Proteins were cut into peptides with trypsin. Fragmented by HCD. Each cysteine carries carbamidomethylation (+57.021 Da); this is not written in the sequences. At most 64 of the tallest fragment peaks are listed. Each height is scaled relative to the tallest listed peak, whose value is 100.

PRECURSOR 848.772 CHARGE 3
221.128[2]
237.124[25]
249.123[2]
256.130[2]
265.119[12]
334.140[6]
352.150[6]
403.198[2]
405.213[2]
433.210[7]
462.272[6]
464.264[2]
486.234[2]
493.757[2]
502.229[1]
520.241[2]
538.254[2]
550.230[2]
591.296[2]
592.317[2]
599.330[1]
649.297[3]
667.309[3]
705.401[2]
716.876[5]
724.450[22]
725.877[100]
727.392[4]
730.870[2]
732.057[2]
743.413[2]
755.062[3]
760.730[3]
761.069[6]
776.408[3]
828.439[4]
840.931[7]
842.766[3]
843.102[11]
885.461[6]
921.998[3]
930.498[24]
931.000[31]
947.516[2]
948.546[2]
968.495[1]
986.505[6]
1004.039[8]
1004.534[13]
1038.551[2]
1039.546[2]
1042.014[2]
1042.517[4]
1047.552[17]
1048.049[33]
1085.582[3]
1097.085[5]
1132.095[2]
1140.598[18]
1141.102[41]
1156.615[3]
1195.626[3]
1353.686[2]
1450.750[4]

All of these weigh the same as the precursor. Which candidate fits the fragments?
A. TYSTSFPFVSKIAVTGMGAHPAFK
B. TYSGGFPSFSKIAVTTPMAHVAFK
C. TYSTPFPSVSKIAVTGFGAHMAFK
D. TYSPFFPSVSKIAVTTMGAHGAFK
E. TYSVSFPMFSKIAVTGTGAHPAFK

Answer: E (TYSVSFPMFSKIAVTGTGAHPAFK).

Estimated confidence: high
Assigned peaks:
237.124 → a2
265.119 → b2
334.140 → b3-H2O
352.150 → b3
433.210 → b4-H2O
462.272 → y4
493.757 → y10 2+
520.241 → b5-H2O
538.254 → b5
591.296 → int PMFSK
599.330 → y5
667.309 → b6-H2O
727.392 → y7
760.730 → y22 3+
761.069 → y22 3+ isotope
828.439 → y8
842.766 → precursor-H2O 3+
843.102 → precursor-NH3 3+
885.461 → y9
921.998 → y18-NH3 2+
930.498 → y18 2+
931.000 → y18 2+ isotope
968.495 → y10-H2O
986.505 → y10
1004.039 → y19 2+
1004.534 → y19 2+ isotope
1038.551 → y20-H2O 2+
1042.014 → b20 2+
1042.517 → b20 2+ isotope
1047.552 → y20 2+
1048.049 → y20 2+ isotope
1085.582 → y11
1097.085 → y21 2+
1132.095 → y22-NH3 2+
1140.598 → y22 2+
1141.102 → y22 2+ isotope
1156.615 → y12